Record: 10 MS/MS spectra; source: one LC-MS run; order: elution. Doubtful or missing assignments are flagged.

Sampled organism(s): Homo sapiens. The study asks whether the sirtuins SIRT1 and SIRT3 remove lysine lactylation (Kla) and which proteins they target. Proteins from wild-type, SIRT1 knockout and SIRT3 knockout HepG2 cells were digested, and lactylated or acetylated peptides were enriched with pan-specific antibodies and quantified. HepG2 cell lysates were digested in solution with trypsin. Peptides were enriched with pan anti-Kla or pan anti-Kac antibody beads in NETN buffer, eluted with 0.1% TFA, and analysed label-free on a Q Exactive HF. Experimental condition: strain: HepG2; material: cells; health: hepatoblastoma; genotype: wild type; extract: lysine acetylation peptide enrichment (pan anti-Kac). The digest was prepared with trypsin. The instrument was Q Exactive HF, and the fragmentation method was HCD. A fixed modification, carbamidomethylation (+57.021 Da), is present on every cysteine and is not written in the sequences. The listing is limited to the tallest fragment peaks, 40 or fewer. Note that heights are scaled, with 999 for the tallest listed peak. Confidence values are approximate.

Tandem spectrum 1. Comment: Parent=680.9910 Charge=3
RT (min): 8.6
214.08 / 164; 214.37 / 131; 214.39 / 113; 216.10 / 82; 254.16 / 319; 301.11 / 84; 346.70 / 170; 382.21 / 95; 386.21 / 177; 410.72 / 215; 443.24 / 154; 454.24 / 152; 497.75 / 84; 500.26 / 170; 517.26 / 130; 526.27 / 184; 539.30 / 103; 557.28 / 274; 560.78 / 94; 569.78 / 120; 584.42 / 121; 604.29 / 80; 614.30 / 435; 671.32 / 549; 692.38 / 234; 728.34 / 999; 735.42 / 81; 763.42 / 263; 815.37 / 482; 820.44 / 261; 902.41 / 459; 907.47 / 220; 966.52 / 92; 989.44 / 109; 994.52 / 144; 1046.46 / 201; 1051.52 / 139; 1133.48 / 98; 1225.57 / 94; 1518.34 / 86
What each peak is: 216.10 (internal AGS), 254.16 (b2), 346.70 (b7++), 382.21 (b8++), 386.21 (y4), 410.72 (b9++), 443.24 (y5), 454.24 (b10++), 497.75 (b11++), 500.26 (y6), 517.26 (b12-H2O++), 526.27 (b12++), 557.28 (y7), 560.78 (b13-H2O++), 569.78 (b13++), 604.29 (b14-H2O++), 614.30 (y8), 671.32 (y9), 692.38 (b7), 728.34 (y10), 735.42 (a8), 763.42 (b8), 815.37 (y11), 820.44 (b9), 902.41 (y12), 907.47 (b10), 989.44 (y13), 994.52 (b11), 1046.46 (y14), 1051.52 (b12), 1133.48 (y15), 1225.57 (b14)
Best hit: RPGPGGK(+42.01)AGSSGSSSGGGGGGPGGR via the M+1 peak (confidence 0.99)
Molecular formula: C79H130N32O32
Monoisotopic mass: 2038.9529 Da
Source protein: Protein PRRC2A (PRRC2A, P48634)
Species: Homo sapiens

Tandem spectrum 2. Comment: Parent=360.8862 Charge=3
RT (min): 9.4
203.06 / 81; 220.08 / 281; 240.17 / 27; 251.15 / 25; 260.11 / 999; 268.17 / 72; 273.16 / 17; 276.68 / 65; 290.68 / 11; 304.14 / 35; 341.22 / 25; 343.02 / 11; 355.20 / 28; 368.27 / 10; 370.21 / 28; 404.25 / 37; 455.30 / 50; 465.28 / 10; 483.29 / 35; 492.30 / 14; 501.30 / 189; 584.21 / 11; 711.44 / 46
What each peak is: 251.15 (y4++), 290.68 (b6++), 370.21 (b4), 404.25 (y3), 483.29 (y4-H2O), 492.30 (y9++), 501.30 (y4), 711.44 (y6)
Best hit: PSGKPLPK(+42.01)SK (confidence 0.80)

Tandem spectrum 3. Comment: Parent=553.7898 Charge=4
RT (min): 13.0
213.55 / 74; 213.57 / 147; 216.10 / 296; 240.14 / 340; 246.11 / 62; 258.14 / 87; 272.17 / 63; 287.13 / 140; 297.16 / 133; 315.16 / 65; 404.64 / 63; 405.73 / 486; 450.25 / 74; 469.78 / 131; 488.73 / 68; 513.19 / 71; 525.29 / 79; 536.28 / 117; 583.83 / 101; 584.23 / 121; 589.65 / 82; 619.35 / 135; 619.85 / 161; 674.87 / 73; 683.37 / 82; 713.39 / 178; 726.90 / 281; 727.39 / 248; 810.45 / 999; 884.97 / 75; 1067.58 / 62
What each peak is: 216.10 (internal SQ), 240.14 (internal SK(+42.01)-H2O), 246.11 (b3), 258.14 (internal SK(+42.01)), 272.17 (y2), 287.13 (internal ASQ), 405.73 (y7++), 469.78 (y8++), 525.29 (y9-H2O++), 583.83 (y10++), 589.65 (y16+++), 619.35 (y11++), 619.85 (y11++ iso1), 674.87 (y12-NH3++), 683.37 (y12++), 713.39 (y6), 726.90 (y13++), 810.45 (y7), 1067.58 (y9)
Best hit: SASQAGSK(+42.01)SQAVEKPPSEKPR via the M+1 peak (confidence 0.98)
Molecular formula: C92H155N29O34
Monoisotopic mass: 2210.1291 Da
Source protein: Centromere protein V (CENPV, Q7Z7K6)
Species: Homo sapiens

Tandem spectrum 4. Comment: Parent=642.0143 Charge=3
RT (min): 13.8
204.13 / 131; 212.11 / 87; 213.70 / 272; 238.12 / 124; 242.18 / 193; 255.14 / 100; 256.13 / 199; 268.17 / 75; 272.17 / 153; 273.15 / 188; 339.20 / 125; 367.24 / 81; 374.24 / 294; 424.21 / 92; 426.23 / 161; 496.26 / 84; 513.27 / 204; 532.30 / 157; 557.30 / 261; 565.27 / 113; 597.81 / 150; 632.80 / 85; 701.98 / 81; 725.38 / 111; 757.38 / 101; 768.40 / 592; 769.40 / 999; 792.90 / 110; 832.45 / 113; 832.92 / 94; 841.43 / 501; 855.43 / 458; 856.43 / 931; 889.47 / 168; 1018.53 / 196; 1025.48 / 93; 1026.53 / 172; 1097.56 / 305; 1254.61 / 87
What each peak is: 204.13 (y2), 242.18 (b2), 374.24 (y3), 532.30 (y5), 757.38 (y16++), 792.90 (y17++), 832.45 (y9), 832.92 (y18-NH3++), 841.43 (y18++), 889.47 (y10)
Best hit: IKPAATSHVEGSGGVSAK(+42.01)GK via the M+1 peak (confidence 0.90)
Molecular formula: C82H139N25O28
Monoisotopic mass: 1922.0221 Da
Source protein: Zinc finger protein 512 (ZNF512, Q96ME7)
Species: Homo sapiens

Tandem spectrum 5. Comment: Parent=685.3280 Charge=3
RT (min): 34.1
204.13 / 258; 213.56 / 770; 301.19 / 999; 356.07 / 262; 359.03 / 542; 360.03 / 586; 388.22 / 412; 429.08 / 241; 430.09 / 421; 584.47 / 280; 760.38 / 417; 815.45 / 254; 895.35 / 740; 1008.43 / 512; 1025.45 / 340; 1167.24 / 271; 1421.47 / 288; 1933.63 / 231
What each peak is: 204.13 (y2), 301.19 (y3), 388.22 (y4), 760.38 (y8), 895.35 (b8), 1008.43 (b9)
Best hit: DAENHEAQLK(+42.01)NGSLDSPGK via the M+2 peak (confidence 0.85)
Molecular formula: C84H134N26O34
Monoisotopic mass: 2050.9556 Da
Source protein: Nuclear migration protein nudC (NUDC, Q9Y266)
Species: Homo sapiens

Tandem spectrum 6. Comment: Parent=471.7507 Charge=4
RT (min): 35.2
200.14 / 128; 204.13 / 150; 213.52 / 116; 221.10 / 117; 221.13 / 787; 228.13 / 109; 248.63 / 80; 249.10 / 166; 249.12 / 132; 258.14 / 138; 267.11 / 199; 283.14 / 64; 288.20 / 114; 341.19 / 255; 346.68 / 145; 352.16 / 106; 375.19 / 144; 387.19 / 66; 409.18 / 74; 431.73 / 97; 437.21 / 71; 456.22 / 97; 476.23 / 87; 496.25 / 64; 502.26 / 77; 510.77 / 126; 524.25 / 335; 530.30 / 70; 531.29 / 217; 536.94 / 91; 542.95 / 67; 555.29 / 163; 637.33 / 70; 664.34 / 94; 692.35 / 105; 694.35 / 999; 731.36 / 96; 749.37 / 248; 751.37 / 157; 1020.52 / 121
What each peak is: 204.13 (y2), 258.14 (internal VGT), 341.19 (y3), 346.68 (y6++), 352.16 (internal HVD), 375.19 (y7++), 409.18 (internal GHVD), 431.73 (b7++), 456.22 (y4), 555.29 (y5), 664.34 (b12++), 692.35 (y6), 731.36 (y7-H2O), 749.37 (y7), 1020.52 (b9)
Best hit: DK(+72.02)PHVNVGTIGHVDHGK via the M+2 peak (confidence 0.90)
Molecular formula: C81H128N26O26
Monoisotopic mass: 1880.9493 Da
Source protein: Elongation factor Tu, mitochondrial (TUFM, P49411)
Species: Homo sapiens

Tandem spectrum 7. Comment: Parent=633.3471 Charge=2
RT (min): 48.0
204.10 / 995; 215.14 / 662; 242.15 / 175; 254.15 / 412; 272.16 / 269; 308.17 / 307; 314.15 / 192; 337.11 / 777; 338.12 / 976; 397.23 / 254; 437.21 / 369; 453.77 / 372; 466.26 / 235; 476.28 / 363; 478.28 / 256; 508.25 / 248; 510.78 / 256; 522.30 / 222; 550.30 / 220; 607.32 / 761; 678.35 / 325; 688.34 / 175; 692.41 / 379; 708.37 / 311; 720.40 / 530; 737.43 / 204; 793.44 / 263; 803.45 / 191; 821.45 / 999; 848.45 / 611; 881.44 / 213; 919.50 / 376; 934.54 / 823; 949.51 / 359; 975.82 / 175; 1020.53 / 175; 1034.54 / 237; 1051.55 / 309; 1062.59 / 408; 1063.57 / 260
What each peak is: 204.10 (y2), 215.14 (b2), 254.15 (b3-H2O), 272.16 (b3), 314.15 (y3-H2O), 437.21 (internal K(+42.01)HE), 478.28 (internal GIK(+42.01)H), 508.25 (internal HELQ), 550.30 (internal IK(+42.01)HE), 692.41 (b6), 821.45 (b7), 881.44 (y7), 934.54 (b8), 1051.55 (y9), 1062.59 (b9)
Best hit: LTGIK(+42.01)HELQAN (confidence 0.99)
Molecular formula: C55H92N16O18
Monoisotopic mass: 1264.6776 Da
Source protein: Cofilin-1 (CFL1, P23528)
Species: Homo sapiens

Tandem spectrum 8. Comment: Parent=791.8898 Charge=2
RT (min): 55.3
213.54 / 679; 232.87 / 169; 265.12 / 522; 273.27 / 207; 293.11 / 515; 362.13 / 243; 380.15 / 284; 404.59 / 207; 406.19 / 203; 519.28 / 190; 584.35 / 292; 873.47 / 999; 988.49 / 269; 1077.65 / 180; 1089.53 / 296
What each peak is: 265.12 (a2), 293.11 (b2), 362.13 (b3-H2O), 380.15 (b3), 406.19 (y4), 519.28 (y5), 873.47 (y8), 988.49 (y9), 1089.53 (y10)
Best hit: YESLTDPSK(+42.01)LDSGK via the M+1 peak (confidence 0.99)
Molecular formula: C68H108N16O27
Monoisotopic mass: 1580.7570 Da

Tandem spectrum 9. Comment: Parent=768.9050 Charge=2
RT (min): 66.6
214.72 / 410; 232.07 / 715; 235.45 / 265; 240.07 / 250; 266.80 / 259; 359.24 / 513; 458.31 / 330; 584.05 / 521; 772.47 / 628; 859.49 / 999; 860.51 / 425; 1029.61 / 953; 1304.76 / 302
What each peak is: 232.07 (b2), 359.24 (y3), 458.31 (y4), 772.47 (y8), 859.49 (y9), 1029.61 (y10)
Best hit: ACFQK(+42.01)SGASVVAIR via the M+1 peak (confidence 0.90)
Molecular formula: C66H110N20O20S
Monoisotopic mass: 1534.7926 Da
Source protein: Heterochromatin protein 1-binding protein 3 (HP1BP3, Q5SSJ5)
Species: Homo sapiens

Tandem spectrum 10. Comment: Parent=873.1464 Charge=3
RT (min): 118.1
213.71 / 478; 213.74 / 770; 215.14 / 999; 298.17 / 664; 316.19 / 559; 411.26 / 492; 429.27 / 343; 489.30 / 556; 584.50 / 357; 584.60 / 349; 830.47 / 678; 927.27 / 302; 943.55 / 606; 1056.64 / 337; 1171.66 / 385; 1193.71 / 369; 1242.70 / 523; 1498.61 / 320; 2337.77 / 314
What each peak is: 215.14 (b2), 298.17 (b3-H2O), 316.19 (b3), 411.26 (b4-H2O), 429.27 (b4), 489.30 (y5), 830.47 (y8), 943.55 (y9), 1056.64 (y10), 1171.66 (y11), 1242.70 (y12)
Best hit: TLTIVDTGIGMTK(+42.01)ADLINNLGTIAK via the M+2 peak (confidence 0.45); or TLTLVDTGIGMTK(+42.01)ADLINNLGTIAK via the M+2 peak (confidence 0.45)